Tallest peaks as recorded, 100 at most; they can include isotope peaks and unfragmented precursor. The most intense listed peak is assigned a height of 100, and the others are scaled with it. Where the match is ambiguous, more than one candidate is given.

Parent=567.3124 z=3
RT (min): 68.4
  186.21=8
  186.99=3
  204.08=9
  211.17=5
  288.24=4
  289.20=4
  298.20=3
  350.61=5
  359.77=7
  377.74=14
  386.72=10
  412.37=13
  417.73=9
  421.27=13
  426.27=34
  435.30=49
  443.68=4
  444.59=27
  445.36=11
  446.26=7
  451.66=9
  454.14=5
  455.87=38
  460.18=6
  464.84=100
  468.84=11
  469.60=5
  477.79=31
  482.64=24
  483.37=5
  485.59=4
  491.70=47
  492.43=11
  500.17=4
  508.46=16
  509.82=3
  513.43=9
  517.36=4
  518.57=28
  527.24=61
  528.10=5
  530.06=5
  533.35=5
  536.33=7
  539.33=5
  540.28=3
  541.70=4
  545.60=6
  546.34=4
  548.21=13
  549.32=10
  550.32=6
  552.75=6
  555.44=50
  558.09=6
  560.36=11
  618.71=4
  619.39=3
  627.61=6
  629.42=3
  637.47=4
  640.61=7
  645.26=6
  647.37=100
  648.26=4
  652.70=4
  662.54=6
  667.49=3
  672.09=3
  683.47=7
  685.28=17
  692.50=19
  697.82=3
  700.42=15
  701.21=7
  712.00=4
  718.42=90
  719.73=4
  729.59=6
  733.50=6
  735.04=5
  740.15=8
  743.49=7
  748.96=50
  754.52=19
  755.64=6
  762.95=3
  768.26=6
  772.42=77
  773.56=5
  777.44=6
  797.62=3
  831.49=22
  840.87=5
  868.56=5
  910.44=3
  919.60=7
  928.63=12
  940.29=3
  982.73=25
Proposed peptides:
1. [+57.0215]-KLLTGDSPLASNELGK (35%)
2. K[+57.0215]LLTGDSPLASNELGK (25%)
The fragments leave the site open.
Measured neutral mass: 1698.915 Da
Peak assignments under the best match: y2 204.08; b7++ 386.72; b3 412.37; b8-H2O++ 426.27; b8++ 435.30; y9++ 464.84; b9++ 491.70; y10++ 508.46; b4 513.43; b10-H2O++ 518.57; b10++ 527.24; y5 560.36; y6 647.37; y6 M+1 648.26; b6 685.28; b13++ or y14-H2O++ 692.50; y7-H2O 700.42; y7 718.42; b14++ 748.96; b7-H2O 754.52; b7-H2O M+1 755.64; b7 772.42; b7 M+1 773.56; b15++ 777.44; y8 831.49; y9 928.63; b9 982.73

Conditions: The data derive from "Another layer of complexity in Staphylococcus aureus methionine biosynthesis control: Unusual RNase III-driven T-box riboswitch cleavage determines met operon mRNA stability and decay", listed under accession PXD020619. The sample comes from Staphylococcus aureus subsp. aureus str. Newman. The sample: strain: Newman; material: cells; medium: chemically defined medium without methionine; treatment: methionine addition after methionine deprivation; dose: 10 mM methionine; time: 60 min after methionine addition; method: Orbitrap Elite, label-free. The proteins had been digested by trypsin. Method used for fragmentation: CID. MS2 resolution: low (0.5 m/z tolerance).